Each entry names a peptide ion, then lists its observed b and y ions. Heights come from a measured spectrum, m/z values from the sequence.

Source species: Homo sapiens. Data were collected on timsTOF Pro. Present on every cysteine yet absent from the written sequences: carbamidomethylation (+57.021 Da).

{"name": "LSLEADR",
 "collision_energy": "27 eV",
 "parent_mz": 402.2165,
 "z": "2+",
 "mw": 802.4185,
 "mass_to_charge": [290.146, 361.183, 490.226, 514.287, 603.310, 690.342],
 "h": [100, 33, 35, 44, 85, 83],
 "label": ["y2", "y3", "y4", "b5", "y5", "y6"]}

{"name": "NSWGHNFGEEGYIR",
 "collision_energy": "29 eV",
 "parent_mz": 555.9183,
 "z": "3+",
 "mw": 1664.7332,
 "mass_to_charge": [388.162, 451.266, 508.288, 611.286, 637.330, 639.797, 696.285, 732.836, 766.373, 776.352, 823.394, 900.375, 970.463, 1029.417, 1084.506, 1158.460],
 "h": [41, 58, 53, 57, 56, 100, 35, 57, 50, 34, 38, 20, 36, 31, 44, 39],
 "label": ["b3", "y3", "y4", "y10^2", "y5", "y11^2", "b6", "y12^2", "y6", "y13^2", "y7", "b8", "y8", "b9", "y9", "b10"]}

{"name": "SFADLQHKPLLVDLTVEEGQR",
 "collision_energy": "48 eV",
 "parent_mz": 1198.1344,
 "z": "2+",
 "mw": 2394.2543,
 "mass_to_charge": [489.242, 799.373, 818.400, 927.468, 931.484, 1145.580, 1468.801],
 "h": [7, 37, 57, 39, 97, 100, 56],
 "label": ["y4", "b7", "y7", "b8", "y8", "y10", "y13"]}

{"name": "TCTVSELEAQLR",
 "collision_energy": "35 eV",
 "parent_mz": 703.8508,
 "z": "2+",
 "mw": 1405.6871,
 "mass_to_charge": [363.133, 487.299, 616.341, 729.425, 791.360, 858.468, 920.403, 945.500, 1044.568, 1145.616],
 "h": [100, 40, 32, 38, 66, 50, 41, 35, 20, 53],
 "label": ["b3", "y4", "y5", "y6", "b7", "y7", "b8", "y8", "y9", "y10"]}

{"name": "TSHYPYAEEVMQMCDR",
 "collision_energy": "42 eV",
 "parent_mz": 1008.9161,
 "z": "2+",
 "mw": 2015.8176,
 "mass_to_charge": [326.146, 450.177, 489.209, 581.217, 586.262, 820.362, 939.385, 1068.427, 1177.516, 1431.570, 1528.623],
 "h": [96, 64, 69, 57, 100, 61, 52, 50, 70, 38, 35],
 "label": ["b3", "y3", "b4", "y4", "b5", "b7", "y7", "y8", "b10", "y11", "y12"]}

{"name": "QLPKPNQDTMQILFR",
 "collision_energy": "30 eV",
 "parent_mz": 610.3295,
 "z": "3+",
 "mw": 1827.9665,
 "mass_to_charge": [322.187, 435.271, 467.298, 548.355, 564.350, 676.414, 681.845, 745.893, 794.419, 807.455, 908.502, 1023.529, 1362.683],
 "h": [60, 73, 48, 76, 90, 100, 99, 73, 97, 64, 77, 81, 9],
 "label": ["y2", "y3", "b4", "y4", "b5", "y5", "y11^2", "y12^2", "y13^2", "y6", "y7", "y8", "y11"]}

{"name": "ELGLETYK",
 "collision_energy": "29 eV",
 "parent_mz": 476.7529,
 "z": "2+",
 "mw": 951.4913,
 "mass_to_charge": [243.134, 300.155, 310.176, 411.224, 413.239, 540.266, 542.282, 653.350, 710.372, 806.393, 823.456],
 "h": [12, 23, 25, 46, 15, 30, 11, 16, 100, 1, 12],
 "label": ["b2", "b3", "y2", "y3", "b4", "y4", "b5", "y5", "y6", "b7", "y7"]}

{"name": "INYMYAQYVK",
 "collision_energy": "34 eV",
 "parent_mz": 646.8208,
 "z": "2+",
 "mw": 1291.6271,
 "mass_to_charge": [537.303, 608.340, 771.404, 902.444, 1065.507, 1179.550],
 "h": [66, 43, 83, 33, 24, 100],
 "label": ["y4", "y5", "y6", "y7", "y8", "y9"]}

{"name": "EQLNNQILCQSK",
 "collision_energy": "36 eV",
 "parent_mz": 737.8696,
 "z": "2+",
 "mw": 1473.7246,
 "mass_to_charge": [234.145, 522.234, 599.278, 635.318, 727.337, 748.402, 840.421, 876.461, 990.504, 1104.547, 1217.631],
 "h": [76, 60, 82, 74, 64, 62, 61, 42, 100, 77, 42],
 "label": ["y2", "y4", "b5", "y5", "b6", "y6", "b7", "y7", "y8", "y9", "y10"]}

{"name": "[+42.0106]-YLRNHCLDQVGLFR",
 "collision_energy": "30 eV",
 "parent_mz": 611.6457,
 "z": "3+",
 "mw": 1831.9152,
 "mass_to_charge": [322.187, 417.727, 435.271, 591.361, 756.375, 829.909, 834.447, 999.483],
 "h": [72, 65, 100, 39, 88, 63, 57, 37],
 "label": ["y2", "y7^2", "y3", "y5", "b12^2", "b13^2", "y7", "b7"]}

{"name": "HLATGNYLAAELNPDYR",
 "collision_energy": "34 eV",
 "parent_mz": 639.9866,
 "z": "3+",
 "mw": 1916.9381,
 "mass_to_charge": [338.182, 453.209, 480.257, 550.262, 594.299, 757.363, 777.389, 870.447, 906.432, 977.469, 1012.521, 1048.506, 1141.564],
 "h": [40, 45, 33, 4, 100, 67, 75, 37, 31, 19, 40, 52, 32],
 "label": ["y2", "y3", "b5", "y4", "b6", "b7", "y6", "b8", "y7", "y8", "b10", "y9", "b11"]}

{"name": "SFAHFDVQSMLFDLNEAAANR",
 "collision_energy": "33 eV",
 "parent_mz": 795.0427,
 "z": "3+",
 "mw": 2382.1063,
 "mass_to_charge": [431.236, 466.717, 502.273, 575.753, 590.272, 631.316, 632.295, 705.299, 745.359, 858.443, 932.426, 973.470, 1019.458, 1120.538, 1148.544, 1150.499, 1233.622, 1263.583],
 "h": [61, 73, 95, 46, 32, 51, 26, 58, 100, 58, 27, 40, 43, 52, 49, 32, 44, 32],
 "label": ["y4", "b8^2", "y5", "b10^2", "b5", "y6", "b11^2", "b6", "y7", "y8", "b8", "y9", "b9", "y10", "y20^2", "b10", "y11", "b11"]}

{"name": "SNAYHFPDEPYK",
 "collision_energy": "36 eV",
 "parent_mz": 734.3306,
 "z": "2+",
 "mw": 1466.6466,
 "mass_to_charge": [407.229, 436.183, 573.242, 720.310, 748.351, 895.420, 1032.479, 1061.432, 1195.542],
 "h": [100, 93, 51, 52, 8, 29, 56, 20, 93],
 "label": ["y3", "b4", "b5", "b6", "y6", "y7", "y8", "b9", "y9"]}